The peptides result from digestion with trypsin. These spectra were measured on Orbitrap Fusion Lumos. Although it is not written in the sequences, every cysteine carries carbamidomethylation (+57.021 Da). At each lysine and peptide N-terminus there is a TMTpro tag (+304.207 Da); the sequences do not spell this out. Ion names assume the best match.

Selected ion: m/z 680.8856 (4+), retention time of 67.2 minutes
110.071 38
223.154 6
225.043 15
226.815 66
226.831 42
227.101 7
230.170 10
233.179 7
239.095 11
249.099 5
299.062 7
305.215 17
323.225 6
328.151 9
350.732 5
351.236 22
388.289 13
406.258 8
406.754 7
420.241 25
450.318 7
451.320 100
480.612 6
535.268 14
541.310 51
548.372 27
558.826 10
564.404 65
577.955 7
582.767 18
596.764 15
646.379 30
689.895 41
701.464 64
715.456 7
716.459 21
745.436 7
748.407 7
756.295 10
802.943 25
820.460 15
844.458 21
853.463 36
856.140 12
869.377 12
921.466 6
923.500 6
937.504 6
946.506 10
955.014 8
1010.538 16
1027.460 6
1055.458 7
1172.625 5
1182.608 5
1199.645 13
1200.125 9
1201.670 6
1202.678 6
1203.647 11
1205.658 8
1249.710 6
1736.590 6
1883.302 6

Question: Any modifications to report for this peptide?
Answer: Yes, it carries deamidation on N1.

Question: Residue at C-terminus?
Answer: K = lysine.

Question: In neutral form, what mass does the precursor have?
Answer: By the relation M = (m/z − 1.00728) × 4, M is 2719.513 Da.

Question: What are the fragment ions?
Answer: y1 = 451.32, y2 = 564.40, y3 = 701.46, y3++ = 351.24, y6++ = 558.83, y11++ = 820.46, b1 = 420.24, b2 = 535.27, b4++ = 541.31, b6++ = 646.38, b7++ = 689.90, b9++ = 802.94, b10++ = 853.46, b11++ = 946.51, b12++ = 1010.54, y4-NH3++ = 406.75, b10-H2O++ = 844.46, b11-H2O++ = 937.50, PE internal = 227.10, PET internal = 328.15, imm H = 110.07, intact tag = 305.22

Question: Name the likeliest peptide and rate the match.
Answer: N(+0.98)DNKPLSPETWQHLK (99%)

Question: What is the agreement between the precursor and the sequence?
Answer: The deviation from the calculated m/z of 680.8852 is +0.7 ppm.

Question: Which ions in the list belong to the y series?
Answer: y1, y2, y3, y6 and y11.

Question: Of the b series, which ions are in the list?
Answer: b1, b2, b4, b6, b7, b9, b10, b11 and b12.